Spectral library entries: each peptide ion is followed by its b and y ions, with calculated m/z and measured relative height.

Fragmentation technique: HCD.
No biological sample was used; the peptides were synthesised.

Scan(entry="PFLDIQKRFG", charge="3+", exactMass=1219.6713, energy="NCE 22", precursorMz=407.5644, mzs=[223.108, 245.128, 254.156, 318.185, 358.213, 374.727, 379.209, 432.240, 473.239, 488.782, 507.304, 562.317, 586.324, 635.362, 748.446, 863.473], intensities=[1, 13, 2, 4, 3, 64, 6, 10, 29, 63, 16, 100, 3, 6, 1, 3], ann=["y(2)", "b(2)", "y(4)^2", "y(5)^2", "b(3)", "y(6)^2", "y(3)", "y(7)^2", "b(4)", "y(8)^2", "y(4)", "y(9)^2", "b(5)", "y(5)", "y(6)", "y(7)"])

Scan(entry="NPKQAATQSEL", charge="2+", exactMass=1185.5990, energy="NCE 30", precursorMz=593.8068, mzs=[132.102, 212.103, 261.145, 305.669, 340.198, 348.177, 356.193, 420.222, 463.738, 468.257, 476.235, 528.259, 536.785, 539.294, 577.283, 610.331, 648.320, 711.378, 839.437, 847.416, 926.469, 975.511, 1055.512], intensities=[33, 30, 27, 8, 20, 52, 28, 60, 55, 25, 15, 27, 32, 45, 23, 100, 7, 67, 68, 5, 38, 10, 20], ann=["y(1)", "b(2)", "y(2)", "b(6)^2", "b(3)", "y(3)", "b(7)^2", "b(8)^2", "b(9)^2", "b(4)", "y(4)", "b(10)^2", "y(10)^2", "b(5)", "y(5)", "b(6)", "y(6)", "b(7)", "b(8)", "y(8)", "b(9)", "y(9)", "b(10)"])

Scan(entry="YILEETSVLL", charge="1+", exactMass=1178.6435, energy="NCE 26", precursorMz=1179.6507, mzs=[277.155, 390.239, 519.281, 648.324, 749.372, 836.404, 935.472, 1048.556], intensities=[12, 12, 37, 39, 45, 39, 100, 63], ann=["b(2)", "b(3)", "b(4)", "b(5)", "b(6)", "b(7)", "b(8)", "b(9)"])

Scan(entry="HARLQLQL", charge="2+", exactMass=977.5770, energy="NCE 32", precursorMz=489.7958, mzs=[132.102, 209.103, 239.648, 260.160, 303.677, 360.219, 365.204, 424.248, 478.288, 606.347, 719.431, 770.488, 841.525, 847.490], intensities=[23, 16, 3, 11, 90, 63, 12, 100, 10, 72, 73, 18, 42, 21], ann=["y(1)", "b(2)", "b(4)^2", "y(2)", "b(5)^2", "b(6)^2", "b(3)", "b(7)^2", "b(4)", "b(5)", "b(6)", "y(6)", "y(7)", "b(7)"])

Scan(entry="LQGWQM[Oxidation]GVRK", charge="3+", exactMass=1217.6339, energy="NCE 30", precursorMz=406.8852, mzs=[147.113, 242.150, 299.171, 303.214, 303.673, 367.703, 402.282, 459.304, 460.742, 485.251, 489.253, 536.771, 553.282, 606.339, 734.398, 920.477, 977.499], intensities=[11, 36, 6, 26, 5, 21, 11, 73, 18, 3, 100, 4, 18, 63, 58, 4, 2], ann=["y(1)", "b(2)", "b(3)", "y(2)", "y(5)^2", "y(6)^2", "y(3)", "y(4)", "y(7)^2", "b(4)", "y(8)^2", "b(9)^2", "y(9)^2", "y(5)", "y(6)", "y(7)", "y(8)"])

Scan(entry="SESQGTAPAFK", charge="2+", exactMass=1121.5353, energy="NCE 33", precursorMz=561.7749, mzs=[147.113, 217.082, 294.181, 304.114, 365.218, 410.222, 432.173, 453.738, 462.271, 489.194, 533.308, 634.356, 691.377, 819.436, 906.468], intensities=[12, 74, 19, 11, 6, 2, 2, 3, 79, 1, 21, 16, 100, 10, 41], ann=["y(1)", "b(2)", "y(2)", "b(3)", "y(3)", "y(8)^2", "b(4)", "y(9)^2", "y(4)", "b(5)", "y(5)", "y(6)", "y(7)", "y(8)", "y(9)"])

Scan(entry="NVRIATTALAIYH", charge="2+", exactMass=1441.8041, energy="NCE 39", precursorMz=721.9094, mzs=[156.077, 214.119, 319.140, 370.220, 378.722, 414.240, 432.224, 470.782, 537.303, 655.389, 756.436, 827.473, 940.557, 1011.595, 1124.679, 1287.742], intensities=[100, 2, 29, 5, 1, 4, 3, 2, 2, 1, 4, 22, 11, 32, 11, 4], ann=["y(1)", "b(2)", "y(2)", "b(3)", "b(7)^2", "b(8)^2", "y(3)", "b(9)^2", "y(10)^2", "b(6)", "b(7)", "b(8)", "b(9)", "b(10)", "b(11)", "b(12)"])

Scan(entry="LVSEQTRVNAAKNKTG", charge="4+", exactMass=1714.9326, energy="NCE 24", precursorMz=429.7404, mzs=[177.087, 213.160, 429.909, 472.923, 501.934, 534.957, 547.320, 580.331, 644.360, 708.881, 752.397], intensities=[1, 6, 3, 3, 100, 23, 1, 4, 12, 3, 5], ann=["y(2)", "b(2)", "y(12)^3", "y(13)^3", "y(14)^3", "y(15)^3", "y(5)", "y(11)^2", "y(12)^2", "y(13)^2", "y(14)^2"])

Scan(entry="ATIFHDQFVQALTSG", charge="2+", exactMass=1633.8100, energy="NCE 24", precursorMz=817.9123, mzs=[163.071, 173.092, 264.119, 286.176, 377.203, 433.245, 448.240, 480.732, 530.267, 570.303, 576.299, 594.296, 629.814, 675.367, 685.330, 686.356, 736.880, 780.396, 813.389, 960.457, 1059.526, 1187.584, 1258.621, 1371.706], intensities=[8, 2, 39, 9, 10, 1, 9, 4, 12, 3, 15, 63, 100, 3, 4, 15, 41, 3, 8, 19, 41, 28, 36, 25], ann=["y(2)", "b(2)", "y(3)", "b(3)", "y(4)", "b(4)", "y(5)", "b(8)^2", "b(9)^2", "b(5)", "y(6)", "b(10)^2", "b(11)^2", "y(7)", "b(6)", "b(12)^2", "b(13)^2", "b(14)^2", "b(7)", "b(8)", "b(9)", "b(10)", "b(11)", "b(12)"])

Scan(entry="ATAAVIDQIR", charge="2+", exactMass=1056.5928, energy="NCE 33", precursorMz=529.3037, mzs=[173.092, 175.119, 244.129, 288.203, 315.166, 322.690, 372.224, 414.235, 416.262, 531.289, 644.373, 743.441, 814.478, 885.515], intensities=[28, 11, 24, 5, 34, 2, 3, 7, 28, 40, 100, 58, 42, 40], ann=["b(2)", "y(1)", "b(3)", "y(2)", "b(4)", "y(5)^2", "y(6)^2", "b(5)", "y(3)", "y(4)", "y(5)", "y(6)", "y(7)", "y(8)"])

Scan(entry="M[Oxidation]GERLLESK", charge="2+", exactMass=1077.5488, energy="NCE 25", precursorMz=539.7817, mzs=[147.113, 234.145, 363.187, 716.376, 845.419, 932.451], intensities=[21, 100, 5, 16, 89, 16], ann=["y(1)", "y(2)", "y(3)", "b(6)", "b(7)", "b(8)"])

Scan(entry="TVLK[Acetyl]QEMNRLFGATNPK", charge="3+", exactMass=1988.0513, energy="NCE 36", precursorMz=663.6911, mzs=[147.113, 201.123, 244.166, 358.208, 459.256, 559.309, 587.315, 624.830, 689.351, 734.383, 753.380, 838.433, 894.975], intensities=[32, 61, 100, 14, 4, 4, 15, 12, 28, 5, 46, 44, 56], ann=["y(1)", "b(2)", "y(2)", "y(3)", "y(4)", "y(10)^2", "y(6)", "y(11)^2", "y(12)^2", "y(7)", "y(13)^2", "y(14)^2", "y(15)^2"])

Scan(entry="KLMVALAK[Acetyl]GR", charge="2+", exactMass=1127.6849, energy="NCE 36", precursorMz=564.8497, mzs=[175.119, 232.140, 242.186, 373.227, 402.246, 472.295, 473.283, 543.332, 586.367, 657.404, 756.473, 887.513, 1000.597], intensities=[5, 3, 8, 7, 6, 4, 19, 2, 25, 69, 51, 100, 43], ann=["y(1)", "y(2)", "b(2)", "b(3)", "y(3)", "b(4)", "y(4)", "b(5)", "y(5)", "y(6)", "y(7)", "y(8)", "y(9)"])